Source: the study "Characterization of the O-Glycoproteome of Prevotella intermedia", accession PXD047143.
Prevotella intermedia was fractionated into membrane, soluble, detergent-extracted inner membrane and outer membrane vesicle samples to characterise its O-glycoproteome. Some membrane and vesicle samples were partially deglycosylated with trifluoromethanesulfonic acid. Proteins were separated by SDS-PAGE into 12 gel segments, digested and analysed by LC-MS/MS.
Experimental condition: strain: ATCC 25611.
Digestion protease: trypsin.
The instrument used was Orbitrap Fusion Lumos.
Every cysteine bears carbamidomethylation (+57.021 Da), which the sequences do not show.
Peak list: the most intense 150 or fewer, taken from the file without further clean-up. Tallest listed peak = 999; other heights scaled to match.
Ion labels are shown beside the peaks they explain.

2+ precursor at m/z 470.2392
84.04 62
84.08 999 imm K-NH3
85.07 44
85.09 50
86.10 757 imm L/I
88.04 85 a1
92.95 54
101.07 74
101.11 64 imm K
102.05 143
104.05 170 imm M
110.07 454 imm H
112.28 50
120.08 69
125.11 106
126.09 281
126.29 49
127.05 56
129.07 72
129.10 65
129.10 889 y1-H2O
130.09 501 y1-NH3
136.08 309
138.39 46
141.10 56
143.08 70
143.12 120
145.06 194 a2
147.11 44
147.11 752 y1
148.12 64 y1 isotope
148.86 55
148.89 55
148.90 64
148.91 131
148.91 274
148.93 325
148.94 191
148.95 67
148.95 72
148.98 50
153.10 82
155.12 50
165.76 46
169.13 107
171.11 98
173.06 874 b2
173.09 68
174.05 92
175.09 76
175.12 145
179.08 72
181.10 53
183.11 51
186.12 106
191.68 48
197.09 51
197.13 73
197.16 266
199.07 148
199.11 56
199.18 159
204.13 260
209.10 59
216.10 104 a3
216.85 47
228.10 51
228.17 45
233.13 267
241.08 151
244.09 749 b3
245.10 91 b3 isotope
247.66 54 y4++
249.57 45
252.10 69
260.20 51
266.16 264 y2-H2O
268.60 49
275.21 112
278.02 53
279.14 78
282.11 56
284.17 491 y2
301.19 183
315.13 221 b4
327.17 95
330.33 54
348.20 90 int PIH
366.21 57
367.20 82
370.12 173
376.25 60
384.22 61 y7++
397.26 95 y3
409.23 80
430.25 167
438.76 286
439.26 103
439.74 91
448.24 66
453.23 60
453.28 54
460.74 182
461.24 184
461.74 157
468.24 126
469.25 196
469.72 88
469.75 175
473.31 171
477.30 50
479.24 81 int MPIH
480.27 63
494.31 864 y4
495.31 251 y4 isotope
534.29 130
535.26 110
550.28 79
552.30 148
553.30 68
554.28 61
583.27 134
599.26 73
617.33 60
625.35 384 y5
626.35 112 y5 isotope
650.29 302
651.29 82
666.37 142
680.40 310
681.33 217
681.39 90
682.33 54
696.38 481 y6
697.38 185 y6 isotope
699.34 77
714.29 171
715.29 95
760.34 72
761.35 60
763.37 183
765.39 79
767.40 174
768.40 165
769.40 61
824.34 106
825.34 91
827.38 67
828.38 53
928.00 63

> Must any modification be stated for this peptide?
No modifications to list.

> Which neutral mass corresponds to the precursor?
938.464 Da [(m/z − 1.00728) × 2].

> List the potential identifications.
DGAAMPIHK (99%)

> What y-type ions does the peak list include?
y1, y2, y3, y4, y5, y6 and y7.

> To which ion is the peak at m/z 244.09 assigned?
The annotation at m/z 244.09 is b3, which stands for the first 3 residues (DGA), charge 1+.